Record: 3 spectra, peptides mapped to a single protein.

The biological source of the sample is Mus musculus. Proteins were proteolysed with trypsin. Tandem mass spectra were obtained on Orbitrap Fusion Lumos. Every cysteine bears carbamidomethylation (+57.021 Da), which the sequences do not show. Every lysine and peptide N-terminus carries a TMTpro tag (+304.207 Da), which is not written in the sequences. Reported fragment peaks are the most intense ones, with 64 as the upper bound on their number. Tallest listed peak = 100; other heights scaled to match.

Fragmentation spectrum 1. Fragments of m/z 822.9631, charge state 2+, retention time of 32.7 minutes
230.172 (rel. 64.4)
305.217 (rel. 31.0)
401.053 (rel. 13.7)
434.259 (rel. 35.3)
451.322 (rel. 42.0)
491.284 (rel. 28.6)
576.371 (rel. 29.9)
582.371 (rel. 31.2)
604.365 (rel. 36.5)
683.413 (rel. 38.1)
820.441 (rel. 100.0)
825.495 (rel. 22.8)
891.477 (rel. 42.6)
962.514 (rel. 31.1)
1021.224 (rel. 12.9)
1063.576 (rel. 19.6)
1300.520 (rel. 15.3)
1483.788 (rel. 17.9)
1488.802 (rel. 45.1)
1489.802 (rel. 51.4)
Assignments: 451.322 = y1 +K, 683.413 = y3 +TM, 825.495 = y5 +AA, 434.259 = b1 +E, 491.284 = b2 +G, 604.365 = b3 +I, 820.441 = b5 +TD, 891.477 = b6 +A, 962.514 = b7 +A, 1063.576 = b8 +T, 576.371 = a3, 305.217 = tag ion
Best match: EGITDAATMK 99%

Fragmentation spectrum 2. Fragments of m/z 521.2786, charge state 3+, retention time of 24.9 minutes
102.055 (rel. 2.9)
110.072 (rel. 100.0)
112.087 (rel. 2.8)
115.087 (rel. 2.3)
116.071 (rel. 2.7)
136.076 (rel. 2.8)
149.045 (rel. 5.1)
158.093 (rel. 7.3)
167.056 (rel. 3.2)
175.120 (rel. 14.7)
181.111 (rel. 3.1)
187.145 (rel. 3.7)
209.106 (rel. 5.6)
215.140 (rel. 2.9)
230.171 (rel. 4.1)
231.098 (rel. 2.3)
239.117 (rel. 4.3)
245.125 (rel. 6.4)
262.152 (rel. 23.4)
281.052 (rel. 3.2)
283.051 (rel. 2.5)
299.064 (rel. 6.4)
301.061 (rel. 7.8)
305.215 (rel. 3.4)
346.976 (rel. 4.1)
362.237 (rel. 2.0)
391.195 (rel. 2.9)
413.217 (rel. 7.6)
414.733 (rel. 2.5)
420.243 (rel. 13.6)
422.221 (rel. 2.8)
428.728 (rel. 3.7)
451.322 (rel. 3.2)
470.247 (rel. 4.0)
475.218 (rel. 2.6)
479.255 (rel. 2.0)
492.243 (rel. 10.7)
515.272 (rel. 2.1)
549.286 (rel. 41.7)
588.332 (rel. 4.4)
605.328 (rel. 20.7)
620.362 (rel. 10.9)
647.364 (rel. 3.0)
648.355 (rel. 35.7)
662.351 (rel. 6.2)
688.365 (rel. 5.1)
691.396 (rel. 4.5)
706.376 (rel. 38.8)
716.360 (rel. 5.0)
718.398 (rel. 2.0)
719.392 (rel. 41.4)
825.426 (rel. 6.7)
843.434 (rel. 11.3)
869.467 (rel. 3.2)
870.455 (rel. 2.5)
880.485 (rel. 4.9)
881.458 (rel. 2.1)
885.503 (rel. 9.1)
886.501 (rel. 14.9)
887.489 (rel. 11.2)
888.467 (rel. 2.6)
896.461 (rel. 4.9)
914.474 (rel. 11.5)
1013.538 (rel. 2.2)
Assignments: 175.120 = y1 +R, 262.152 = y2 +S, 391.195 = y3 +E, 492.243 = y4 +T, 605.328 = y5 +L, 706.376 = y6 +T, 843.434 = y7 +H, 422.221 = y7 2+, 914.474 = y8 +A, 1013.538 = y9 +V, 420.243 = b1 +D, 549.286 = b2 +E, 648.355 = b3 +V, 719.392 = b4 +A, 428.728 = b5 2+ +H, 479.255 = b6 2+ +T, 158.093 = y1-NH3, 245.125 = y2-NH3, 475.218 = y4-NH3, 688.365 = y6-H2O, 825.426 = y7-H2O, 413.217 = y7-H2O 2+, 896.461 = y8-H2O, 470.247 = b6-H2O 2+, 620.362 = a3, 691.396 = a4, 515.272 = prec-H2O 3+, 187.145 = int TL-CO, 209.106 = int AH, 215.140 = int TL, 231.098 = int TE, 239.117 = int HT, 102.055 = immonium E, 110.072 = immonium H, 112.087 = immonium R-NH3, 305.215 = tag ion
Best match: DEVAHTLTESR 99%

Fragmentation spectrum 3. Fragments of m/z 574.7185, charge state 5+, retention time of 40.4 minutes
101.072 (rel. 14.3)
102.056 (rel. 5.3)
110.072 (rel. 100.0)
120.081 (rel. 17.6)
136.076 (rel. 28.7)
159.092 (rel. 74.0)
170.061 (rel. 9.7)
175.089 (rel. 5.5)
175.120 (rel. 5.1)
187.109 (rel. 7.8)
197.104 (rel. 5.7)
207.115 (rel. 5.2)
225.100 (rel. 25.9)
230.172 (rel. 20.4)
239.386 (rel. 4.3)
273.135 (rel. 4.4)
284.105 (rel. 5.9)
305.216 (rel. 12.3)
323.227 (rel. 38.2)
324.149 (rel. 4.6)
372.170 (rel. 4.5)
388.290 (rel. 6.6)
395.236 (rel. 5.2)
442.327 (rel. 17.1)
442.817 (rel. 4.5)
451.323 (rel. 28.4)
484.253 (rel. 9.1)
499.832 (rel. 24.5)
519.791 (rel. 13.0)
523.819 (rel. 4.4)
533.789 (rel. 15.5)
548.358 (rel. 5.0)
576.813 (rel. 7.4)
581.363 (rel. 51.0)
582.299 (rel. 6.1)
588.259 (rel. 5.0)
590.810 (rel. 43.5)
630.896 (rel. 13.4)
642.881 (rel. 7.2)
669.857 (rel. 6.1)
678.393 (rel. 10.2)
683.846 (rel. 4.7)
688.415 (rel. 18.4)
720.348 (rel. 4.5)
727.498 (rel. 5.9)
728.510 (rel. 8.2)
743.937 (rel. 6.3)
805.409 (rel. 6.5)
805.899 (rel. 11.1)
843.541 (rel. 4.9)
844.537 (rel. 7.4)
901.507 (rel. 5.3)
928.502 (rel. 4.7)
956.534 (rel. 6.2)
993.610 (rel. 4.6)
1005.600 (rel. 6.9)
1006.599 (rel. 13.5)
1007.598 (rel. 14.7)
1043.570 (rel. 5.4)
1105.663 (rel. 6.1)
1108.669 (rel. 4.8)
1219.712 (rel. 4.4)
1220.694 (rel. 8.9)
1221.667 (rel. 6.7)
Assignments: 451.323 = y1 +K, 499.832 = y3 2+ +DK, 581.363 = y4 2+ +Y, 630.896 = y5 2+ +V, 688.415 = y6 2+ +D, 484.253 = b6 2+, 533.789 = b7 2+ +V, 590.810 = b8 2+ +N, 683.846 = b9 2+ +W, 582.299 = b8-NH3 2+, 101.072 = immonium Q, 110.072 = immonium H, 120.081 = immonium F, 136.076 = immonium Y, 159.092 = immonium W, 305.216 = tag ion
Best match: HSFFSGVNWQDVYDKK 99%

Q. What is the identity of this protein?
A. RAC-gamma serine/threonine-protein kinase (Akt3, Q9WUA6).

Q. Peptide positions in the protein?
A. DEVAHTLTESR (188-198), EGITDAATMK (295-304), HSFFSGVNWQDVYDKK (402-417).

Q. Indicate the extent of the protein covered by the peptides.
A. The peptides include 37 of the 479 residues of the protein (8%).